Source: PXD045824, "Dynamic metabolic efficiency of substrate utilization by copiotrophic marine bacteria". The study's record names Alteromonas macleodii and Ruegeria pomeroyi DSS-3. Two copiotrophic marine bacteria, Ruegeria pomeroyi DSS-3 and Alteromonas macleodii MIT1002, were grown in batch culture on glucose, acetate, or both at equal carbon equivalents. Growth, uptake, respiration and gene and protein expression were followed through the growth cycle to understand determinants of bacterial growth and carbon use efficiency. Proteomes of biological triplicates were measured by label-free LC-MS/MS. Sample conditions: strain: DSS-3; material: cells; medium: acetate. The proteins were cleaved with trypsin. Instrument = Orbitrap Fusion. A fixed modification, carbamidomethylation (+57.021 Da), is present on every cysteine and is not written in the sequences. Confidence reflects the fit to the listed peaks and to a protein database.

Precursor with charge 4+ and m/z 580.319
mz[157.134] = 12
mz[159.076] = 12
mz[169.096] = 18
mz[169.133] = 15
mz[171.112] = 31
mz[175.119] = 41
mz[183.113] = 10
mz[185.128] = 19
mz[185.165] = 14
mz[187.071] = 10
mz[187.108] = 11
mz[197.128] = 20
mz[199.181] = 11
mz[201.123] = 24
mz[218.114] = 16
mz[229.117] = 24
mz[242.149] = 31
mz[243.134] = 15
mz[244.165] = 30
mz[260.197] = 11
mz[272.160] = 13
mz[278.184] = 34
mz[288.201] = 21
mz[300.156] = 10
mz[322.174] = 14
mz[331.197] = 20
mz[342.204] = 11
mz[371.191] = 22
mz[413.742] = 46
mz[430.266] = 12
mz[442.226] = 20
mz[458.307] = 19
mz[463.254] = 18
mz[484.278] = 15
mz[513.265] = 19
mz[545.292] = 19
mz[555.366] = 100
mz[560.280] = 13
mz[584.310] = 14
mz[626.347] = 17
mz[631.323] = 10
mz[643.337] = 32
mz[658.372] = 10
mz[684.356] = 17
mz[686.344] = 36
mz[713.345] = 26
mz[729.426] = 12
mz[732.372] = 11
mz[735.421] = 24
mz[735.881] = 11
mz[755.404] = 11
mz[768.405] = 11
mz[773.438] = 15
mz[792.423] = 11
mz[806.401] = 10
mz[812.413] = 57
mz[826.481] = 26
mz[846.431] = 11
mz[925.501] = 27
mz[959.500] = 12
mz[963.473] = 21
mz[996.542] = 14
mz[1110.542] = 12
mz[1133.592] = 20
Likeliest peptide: GITNLHVPSDVIIDASMPAVIR - high, 90%
Elemental formula: C102H172N28O31S
Monoisotopic mass: 2317.2464 Da
Matched intensity: 31%
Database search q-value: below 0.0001
Protein match: Isocitrate dehydrogenase [NADP] (icd, Q5LKR6)
Location: 337-358
Taxon: Ruegeria pomeroyi
Ion assignments:
  171.112 b_2
  175.119 y_1
  244.165 a_3
  272.160 b_3
  278.184 y_5++
  288.201 y_2
  300.156 int IDA
  342.204 int IID
  458.307 y_4
  555.366 y_5
  735.421 b_7
  773.438 y_7
  792.423 y_15++
  959.500 y_9
  1133.592 b_11